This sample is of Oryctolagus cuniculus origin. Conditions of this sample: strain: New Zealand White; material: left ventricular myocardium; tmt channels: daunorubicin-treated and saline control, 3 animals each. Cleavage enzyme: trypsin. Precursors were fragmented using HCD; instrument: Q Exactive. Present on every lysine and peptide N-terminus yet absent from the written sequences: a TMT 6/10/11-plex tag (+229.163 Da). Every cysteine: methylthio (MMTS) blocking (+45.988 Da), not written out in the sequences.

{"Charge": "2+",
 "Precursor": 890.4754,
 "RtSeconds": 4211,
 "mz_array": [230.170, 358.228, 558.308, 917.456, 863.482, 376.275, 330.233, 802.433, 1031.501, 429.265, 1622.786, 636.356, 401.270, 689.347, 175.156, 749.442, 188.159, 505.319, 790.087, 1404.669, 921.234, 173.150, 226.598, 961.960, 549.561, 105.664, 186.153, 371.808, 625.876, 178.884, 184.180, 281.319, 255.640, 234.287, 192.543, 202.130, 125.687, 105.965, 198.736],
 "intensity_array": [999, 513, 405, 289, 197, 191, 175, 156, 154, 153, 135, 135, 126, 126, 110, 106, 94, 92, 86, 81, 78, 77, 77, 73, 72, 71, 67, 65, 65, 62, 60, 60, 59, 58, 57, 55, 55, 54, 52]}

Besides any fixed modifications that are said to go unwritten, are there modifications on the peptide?
No modifications to list.

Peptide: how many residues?
11 residues long.

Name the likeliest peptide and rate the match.
#1 QAEMLDNLMEK [secure]

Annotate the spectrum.
tag ion (230.170); a1 (330.233); b1 (358.228); y1 (376.275); a2 (401.270); b2 (429.265); y2 (505.319); b3 (558.308); y3 (636.356); b4 (689.347); y4 (749.442); b5 (802.433); y5 (863.482); b6 (917.456); b7 (1031.501); b10 (1404.669)

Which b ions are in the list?
b1, b2, b3, b4, b5, b6, b7 and b10.

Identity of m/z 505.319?
m/z 505.319 is assigned as y2, that is, the last 2 residues (EK), charge 1+.

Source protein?
Adenylate kinase 2, mitochondrial (AK2, A0A5F9DRD9), residues 127 to 137.